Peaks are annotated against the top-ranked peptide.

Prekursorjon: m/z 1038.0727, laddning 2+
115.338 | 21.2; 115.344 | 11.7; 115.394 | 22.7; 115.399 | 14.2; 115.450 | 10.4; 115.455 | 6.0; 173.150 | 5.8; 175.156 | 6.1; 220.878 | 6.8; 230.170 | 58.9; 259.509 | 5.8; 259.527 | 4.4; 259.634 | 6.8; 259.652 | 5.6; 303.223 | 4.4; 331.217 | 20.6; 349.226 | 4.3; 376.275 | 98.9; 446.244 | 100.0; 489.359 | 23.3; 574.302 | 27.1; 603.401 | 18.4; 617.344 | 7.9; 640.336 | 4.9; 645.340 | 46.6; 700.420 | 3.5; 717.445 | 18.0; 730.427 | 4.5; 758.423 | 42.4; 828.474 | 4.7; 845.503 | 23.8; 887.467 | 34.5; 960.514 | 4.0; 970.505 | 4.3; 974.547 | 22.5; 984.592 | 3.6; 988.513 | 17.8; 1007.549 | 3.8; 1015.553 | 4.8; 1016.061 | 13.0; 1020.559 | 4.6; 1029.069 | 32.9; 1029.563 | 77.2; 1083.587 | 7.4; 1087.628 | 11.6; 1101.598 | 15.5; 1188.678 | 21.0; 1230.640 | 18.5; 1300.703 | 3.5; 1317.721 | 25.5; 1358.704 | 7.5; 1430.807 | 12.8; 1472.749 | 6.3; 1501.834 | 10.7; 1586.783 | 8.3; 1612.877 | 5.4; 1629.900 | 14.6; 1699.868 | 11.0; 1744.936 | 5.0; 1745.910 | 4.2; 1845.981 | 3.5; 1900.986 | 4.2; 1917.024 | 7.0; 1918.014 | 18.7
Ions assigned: y(1) +K(+229.16) (376.275), y(2) +I (489.359), y(3) +N (603.401), y(4) +N (717.445), y(5) +Q (845.503), y(6) +E (974.547), y(7) +L (1087.628), y(8) +T (1188.678), y(9) +E (1317.721), y(10) +I (1430.807), y(11) +A (1501.834), y(12) +Q (1629.900), y(13) +D (1744.936), b(1) +(+229.16)-T (331.217), b(2) +D (446.244), b(3) +Q (574.302), b(4) +A (645.340), b(5) +I (758.423), b(6) +E (887.467), b(7) +T (988.513), b(8) +L (1101.598), b(9) +E (1230.640), b(10) +Q (1358.704), b(11) +N (1472.749), b(12) +N (1586.783), b(13) +I (1699.868), y(4)-NH3 (700.420), y(5)-NH3 (828.474), y(9)-NH3 (1300.703), y(12)-NH3 (1612.877), b(7)-H2O (970.505), b(8)-H2O (1083.587), a(1) (303.223), a(4) (617.344), a(5) (730.427), a(7) (960.514), prec-H2O 2+ (1029.069), prec-NH3 2+ (1029.563), intact tag (230.170)
Peptide: (+229.16)-TDQAIETLEQNNIK(+229.16) [secure]
Monoisotopic mass: 2074.1312 Da
Error: -0.2 ppm
Explained intensity: 81%
From protein: ACT domain-containing protein (DQK91_07130, A0A6P1ZK42)
Position in protein: 120-133
Measured neutral mass: 2074.131 Da

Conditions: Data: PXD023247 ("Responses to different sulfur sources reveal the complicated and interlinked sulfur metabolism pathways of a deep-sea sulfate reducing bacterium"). Species sampled: Oceanidesulfovibrio marinus. Enzyme used for proteolysis: trypsin. Fragment spectra were generated by HCD and measured on Q Exactive Plus.